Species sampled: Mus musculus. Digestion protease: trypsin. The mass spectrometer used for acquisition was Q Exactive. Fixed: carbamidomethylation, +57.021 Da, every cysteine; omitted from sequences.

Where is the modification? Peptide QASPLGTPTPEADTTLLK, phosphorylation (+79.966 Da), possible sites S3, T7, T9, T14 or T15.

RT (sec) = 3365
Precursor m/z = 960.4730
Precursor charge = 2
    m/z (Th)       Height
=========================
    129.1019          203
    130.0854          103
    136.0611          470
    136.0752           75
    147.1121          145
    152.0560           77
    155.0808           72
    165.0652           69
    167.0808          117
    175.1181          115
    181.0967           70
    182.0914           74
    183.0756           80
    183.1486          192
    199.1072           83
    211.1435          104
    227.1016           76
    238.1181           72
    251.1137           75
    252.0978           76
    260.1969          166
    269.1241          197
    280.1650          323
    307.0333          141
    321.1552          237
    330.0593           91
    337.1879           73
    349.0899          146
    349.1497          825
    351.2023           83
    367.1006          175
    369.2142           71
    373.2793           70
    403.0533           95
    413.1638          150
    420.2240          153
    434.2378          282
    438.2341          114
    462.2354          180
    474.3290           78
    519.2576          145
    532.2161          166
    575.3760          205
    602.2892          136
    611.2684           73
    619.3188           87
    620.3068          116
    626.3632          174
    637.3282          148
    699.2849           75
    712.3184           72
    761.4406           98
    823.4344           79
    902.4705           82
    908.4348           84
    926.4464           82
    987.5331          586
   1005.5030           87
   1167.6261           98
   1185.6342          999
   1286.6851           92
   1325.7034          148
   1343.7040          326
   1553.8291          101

The ion evidence from b3 at 367.1006, y13 at 1343.7040 and y15 at 1553.8291 matches a modified S3 and not a modification on T7. Evidence: b3 at 367.1006, y11 at 1185.6342 and y13 at 1343.7040. Fits S3. Does not fit T9. Agreement with y9 at 987.5331, y11 at 1185.6342 and y13 at 1343.7040 is found for S3 but not for T14. QAS[+79.9663]PLGTPTPEADTTLLK, modified at S3.

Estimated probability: 99%
Ions assigned: 129.1019: y1-H2O; 130.0854: y1-NH3; 147.1121: y1; 182.0914: b2-H2O; 183.0756: b2-NH3; 260.1969: y2; 269.1241: b3-H3PO4; 349.0899: b3-H2O; 367.1006: b3; 369.2142: internal-PLGT; 373.2793: y3; 413.1638: internal-PEAD; 474.3290: y4; 575.3760: y5; 611.2684: internal-PTPEAD; 637.3282: b7-H3PO4; 761.4406: y7; 987.5331: y9; 1167.6261: y11-H2O; 1185.6342: y11; 1286.6851: y12; 1325.7034: y13-H2O; 1343.7040: y13; 1553.8291: y15